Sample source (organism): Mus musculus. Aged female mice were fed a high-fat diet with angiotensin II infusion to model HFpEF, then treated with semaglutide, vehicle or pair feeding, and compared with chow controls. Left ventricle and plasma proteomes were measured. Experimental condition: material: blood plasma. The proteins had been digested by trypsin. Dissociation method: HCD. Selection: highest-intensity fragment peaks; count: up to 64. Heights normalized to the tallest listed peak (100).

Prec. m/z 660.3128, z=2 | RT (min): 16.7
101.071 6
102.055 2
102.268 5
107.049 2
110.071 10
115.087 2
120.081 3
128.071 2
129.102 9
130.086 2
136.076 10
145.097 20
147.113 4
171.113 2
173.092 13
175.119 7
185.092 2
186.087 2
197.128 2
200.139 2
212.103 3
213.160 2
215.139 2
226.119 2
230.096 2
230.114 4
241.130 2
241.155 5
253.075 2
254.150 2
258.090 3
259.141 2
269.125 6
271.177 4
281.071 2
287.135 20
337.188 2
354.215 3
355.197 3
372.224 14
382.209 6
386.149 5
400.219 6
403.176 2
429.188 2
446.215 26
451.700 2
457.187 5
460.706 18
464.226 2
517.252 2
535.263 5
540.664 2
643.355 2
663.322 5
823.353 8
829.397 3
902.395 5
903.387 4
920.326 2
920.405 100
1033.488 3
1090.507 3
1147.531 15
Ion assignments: 175.119 y1 +R, 464.226 y3 +W[Oxidation]S, 535.263 y4 +A, 663.322 y5 +Q, 823.353 y6 +C[Carbamidomethyl], 920.405 y7 +P, 460.706 y7(2+), 1033.488 y8 +L, 517.252 y8(2+), 1090.507 y9 +G, 1147.531 y10 +G, 173.092 b2 +TA, 230.114 b3 +G, 287.135 b4 +G, 400.219 b5 +L, 446.215 y3-H2O, 403.176 y6-H2O(2+), 902.395 y7-H2O, 903.387 y7-NH3, 451.700 y7-H2O(2+), 212.103 b3-H2O, 269.125 b4-H2O, 382.209 b5-H2O, 145.097 a2, 259.141 a4, 372.224 a5, 171.113 internal-GL, 186.087 internal-AGG, 230.096 internal-PC[Carbamidomethyl]-CO, 258.090 internal-PC[Carbamidomethyl], 386.149 internal-PC[Carbamidomethyl]Q, 457.187 internal-PC[Carbamidomethyl]QA, 101.071 immonium Q
Best match: TAGGLPC[Carbamidomethyl]QAW[Oxidation]SR
How sure: more likely than not
Precursor neutral mass: 1318.611 Da